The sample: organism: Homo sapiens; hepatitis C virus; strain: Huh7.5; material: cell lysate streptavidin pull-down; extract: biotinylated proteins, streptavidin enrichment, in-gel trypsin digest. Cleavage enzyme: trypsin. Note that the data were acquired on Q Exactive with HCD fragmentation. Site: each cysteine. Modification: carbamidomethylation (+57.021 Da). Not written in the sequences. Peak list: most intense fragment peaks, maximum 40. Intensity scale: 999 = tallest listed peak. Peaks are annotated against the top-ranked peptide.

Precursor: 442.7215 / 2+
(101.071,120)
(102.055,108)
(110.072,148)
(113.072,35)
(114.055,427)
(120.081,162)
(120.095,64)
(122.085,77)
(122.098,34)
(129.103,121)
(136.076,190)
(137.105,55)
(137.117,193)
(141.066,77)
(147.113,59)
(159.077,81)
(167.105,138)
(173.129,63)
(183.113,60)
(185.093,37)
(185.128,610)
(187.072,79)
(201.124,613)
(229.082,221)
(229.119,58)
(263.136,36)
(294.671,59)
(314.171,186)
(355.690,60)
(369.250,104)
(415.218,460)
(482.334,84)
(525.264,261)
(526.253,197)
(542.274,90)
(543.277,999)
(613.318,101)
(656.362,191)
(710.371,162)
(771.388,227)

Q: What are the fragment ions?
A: b1+ = 114.055; y1-H2O+ = 129.103; y1+ = 147.113; b2+ = 229.082; y5-H2O++ = 263.136; a3+ = 314.171; y5-H2O+ = 525.264; y5-NH3+ = 526.253; y5+ = 543.277; y6+ = 656.362; y7+ = 771.388

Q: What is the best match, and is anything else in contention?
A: (ac)-ADLDSPPK
Certainty: 90%
Not ruled out: none in contention